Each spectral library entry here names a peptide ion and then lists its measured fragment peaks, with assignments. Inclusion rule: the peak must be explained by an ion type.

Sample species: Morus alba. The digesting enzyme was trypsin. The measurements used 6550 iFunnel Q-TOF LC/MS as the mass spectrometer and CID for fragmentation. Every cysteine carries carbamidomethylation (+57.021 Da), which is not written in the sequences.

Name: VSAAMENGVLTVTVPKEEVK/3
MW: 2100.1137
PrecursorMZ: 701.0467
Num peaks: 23
72.08 83 V immonium
84.08 19 K-NH3 immonium
104.05 23 M immonium
169.10 22 b2-H2O+
228.17 18 y2-H2O+
229.15 9 y2-NH3+
230.11 17 int. SAA
240.13 100 b3-H2O+
246.18 12 y2+
258.14 12 b3+
329.18 49 b4+
583.30 12 int. PKEEV
671.39 11 y12++
695.36 16 parent-NH3+++
729.41 26 y6+
743.30 9 b8-NH3+
821.45 26 y15++
886.97 39 y16++
922.50 39 y17++
929.53 16 y8+
958.02 15 y18++
1001.53 50 y19++
1129.64 16 y10+
Est. probability: 0.99